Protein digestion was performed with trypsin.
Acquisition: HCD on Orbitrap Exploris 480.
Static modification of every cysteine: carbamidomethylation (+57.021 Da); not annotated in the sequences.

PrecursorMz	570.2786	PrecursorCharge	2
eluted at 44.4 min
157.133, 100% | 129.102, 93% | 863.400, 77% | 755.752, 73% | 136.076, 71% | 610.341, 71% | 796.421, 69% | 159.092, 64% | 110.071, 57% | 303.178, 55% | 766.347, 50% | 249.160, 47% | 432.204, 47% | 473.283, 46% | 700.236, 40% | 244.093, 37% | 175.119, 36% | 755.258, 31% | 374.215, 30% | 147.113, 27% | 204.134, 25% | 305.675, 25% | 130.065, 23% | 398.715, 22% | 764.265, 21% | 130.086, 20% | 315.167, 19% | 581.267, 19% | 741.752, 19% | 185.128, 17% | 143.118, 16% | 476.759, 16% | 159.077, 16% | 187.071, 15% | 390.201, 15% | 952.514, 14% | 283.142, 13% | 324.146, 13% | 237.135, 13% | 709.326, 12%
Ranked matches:
1. YLPGQYDQR	99%
Mods: none
Chemical formula: C51H74N14O16
Theoretical neutral mass: 1138.5407 Da
Mass error: +1.7 ppm
Matched intensity: 29%
Bond coverage: 6 of 8
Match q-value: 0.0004
Protein: Phosphoribosylformylglycinamidine synthase (GQ588_13925, A0A857DLQ6)
Protein positions: 89-97
Neutral mass: 1138.543 Da
Specificity: one end was not made by the enzyme
Order taken from the database: Y1-L2, Y6-D7
Fragment ions: imm Y at 136.076 | y1 at 175.119 | a2 at 249.160 | PGQ internal at 283.142 | y2 at 303.178 | y7 2+ at 432.204 | y4 at 581.267 | y5 at 709.326 | y6 at 766.347 | y7 at 863.400